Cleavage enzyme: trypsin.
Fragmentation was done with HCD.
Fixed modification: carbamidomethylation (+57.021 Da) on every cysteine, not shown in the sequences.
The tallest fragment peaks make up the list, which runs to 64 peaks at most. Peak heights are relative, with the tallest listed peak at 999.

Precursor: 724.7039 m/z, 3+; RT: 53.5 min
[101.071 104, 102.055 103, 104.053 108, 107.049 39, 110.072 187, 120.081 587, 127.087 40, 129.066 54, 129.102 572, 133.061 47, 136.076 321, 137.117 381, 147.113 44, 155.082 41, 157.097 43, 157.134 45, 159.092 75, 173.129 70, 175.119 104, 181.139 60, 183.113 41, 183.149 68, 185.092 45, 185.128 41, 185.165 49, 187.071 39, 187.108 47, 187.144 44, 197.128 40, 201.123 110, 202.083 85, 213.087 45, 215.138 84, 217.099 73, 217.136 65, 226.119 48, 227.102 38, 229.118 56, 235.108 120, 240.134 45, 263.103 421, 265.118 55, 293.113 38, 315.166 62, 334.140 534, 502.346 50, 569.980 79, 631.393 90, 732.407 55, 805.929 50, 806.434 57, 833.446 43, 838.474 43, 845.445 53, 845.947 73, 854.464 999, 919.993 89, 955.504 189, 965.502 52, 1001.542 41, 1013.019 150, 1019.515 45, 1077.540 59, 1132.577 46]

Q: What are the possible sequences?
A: {"FDAMPFTLRAFEDEKKAR": "99%"}

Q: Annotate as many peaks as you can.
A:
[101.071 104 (n/a), 102.055 103 (E immonium), 104.053 108 (M immonium), 107.049 39 (n/a), 110.072 187 (n/a), 120.081 587 (F immonium), 127.087 40 (n/a), 129.066 54 (n/a), 129.102 572 (n/a), 133.061 47 (n/a), 136.076 321 (n/a), 137.117 381 (n/a), 147.113 44 (n/a), 155.082 41 (n/a), 157.097 43 (n/a), 157.134 45 (n/a), 159.092 75 (n/a), 173.129 70 (n/a), 175.119 104 (y1), 181.139 60 (n/a), 183.113 41 (n/a), 183.149 68 (n/a), 185.092 45 (n/a), 185.128 41 (n/a), 185.165 49 (n/a), 187.071 39 (DA internal), 187.108 47 (n/a), 187.144 44 (TL-CO internal), 197.128 40 (TL-H2O internal), 201.123 110 (n/a), 202.083 85 (n/a), 213.087 45 (n/a), 215.138 84 (TL internal), 217.099 73 (n/a), 217.136 65 (n/a), 226.119 48 (n/a), 227.102 38 (n/a), 229.118 56 (n/a), 235.108 120 (a2), 240.134 45 (n/a), 263.103 421 (b2), 265.118 55 (n/a), 293.113 38 (n/a), 315.166 62 (n/a), 334.140 534 (b3), 502.346 50 (y4), 569.980 79 (n/a), 631.393 90 (y5), 732.407 55 (y12^2), 805.929 50 (y13^2), 806.434 57 (y13^2 M+1), 833.446 43 (n/a), 838.474 43 (n/a), 845.445 53 (n/a), 845.947 73 (y14-NH3^2), 854.464 999 (y14^2), 919.993 89 (y15^2), 955.504 189 (y16^2), 965.502 52 (n/a), 1001.542 41 (n/a), 1013.019 150 (y17^2), 1019.515 45 (n/a), 1077.540 59 (n/a), 1132.577 46 (b10-H2O)]

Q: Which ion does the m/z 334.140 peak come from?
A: The ion observed at m/z 334.140 is b3. It represents the first 3 residues (FDA), charge 1+.